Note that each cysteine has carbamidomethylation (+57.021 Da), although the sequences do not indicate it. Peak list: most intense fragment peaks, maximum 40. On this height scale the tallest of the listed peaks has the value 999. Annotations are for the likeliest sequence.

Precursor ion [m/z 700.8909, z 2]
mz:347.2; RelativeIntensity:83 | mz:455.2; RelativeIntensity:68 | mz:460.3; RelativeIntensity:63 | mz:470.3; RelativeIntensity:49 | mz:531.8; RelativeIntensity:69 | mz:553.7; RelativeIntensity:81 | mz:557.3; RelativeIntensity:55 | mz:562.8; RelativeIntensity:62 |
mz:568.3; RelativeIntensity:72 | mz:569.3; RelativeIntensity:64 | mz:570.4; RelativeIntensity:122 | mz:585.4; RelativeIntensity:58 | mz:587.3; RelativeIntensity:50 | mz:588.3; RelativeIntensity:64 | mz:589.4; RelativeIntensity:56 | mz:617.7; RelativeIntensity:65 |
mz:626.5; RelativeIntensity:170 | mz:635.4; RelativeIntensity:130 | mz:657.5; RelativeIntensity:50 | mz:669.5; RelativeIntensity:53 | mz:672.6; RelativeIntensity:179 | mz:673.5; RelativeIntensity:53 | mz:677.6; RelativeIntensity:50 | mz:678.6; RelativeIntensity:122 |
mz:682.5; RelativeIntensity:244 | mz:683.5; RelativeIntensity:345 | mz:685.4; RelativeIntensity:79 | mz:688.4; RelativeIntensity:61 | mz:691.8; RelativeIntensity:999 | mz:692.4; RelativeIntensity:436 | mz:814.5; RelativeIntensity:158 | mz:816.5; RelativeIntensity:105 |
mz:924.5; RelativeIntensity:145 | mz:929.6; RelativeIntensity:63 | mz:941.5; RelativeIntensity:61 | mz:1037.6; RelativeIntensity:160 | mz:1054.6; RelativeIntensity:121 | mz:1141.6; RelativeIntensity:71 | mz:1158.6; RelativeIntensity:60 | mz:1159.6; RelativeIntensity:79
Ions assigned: {"347.2": "y3", "460.3": "y4", "589.4": "y5", "688.4": "y6", "816.5": "y7", "929.6": "y8", "1159.6": "y10", "585.4": "b5", "941.5": "b8", "1054.6": "b9", "635.4": "b11^2+", "455.2": "b4-NH3", "568.3": "b5-NH3", "924.5": "b8-NH3", "1037.6": "b9-NH3", "626.5": "b11-H2O^2+", "557.3": "a5", "685.4": "a6", "691.8": "p-H2O^2+"}
Candidate peptides: {"QLDDLKVELSQL": "high, 99%"}
Modifications: none
Elemental formula: C61H105N15O22
Theoretical neutral mass: 1399.7559 Da
Matched intensity: 52%
Cleavages seen: 8 of 11
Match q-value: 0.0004
Observed mass: 1399.767 Da
Cleavage: one end was not made by the enzyme
Residues whose order the peaks leave open: Q1-L2, S10-Q11

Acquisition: The sample: run type: standard; material: synthetic tryptic peptide pool. The peptide ions were fragmented by CID; the mass spectrometer was Orbitrap Fusion ETD. The fragment scans are low resolution (about ±0.5 m/z). No biological sample was used; the peptides were synthesised.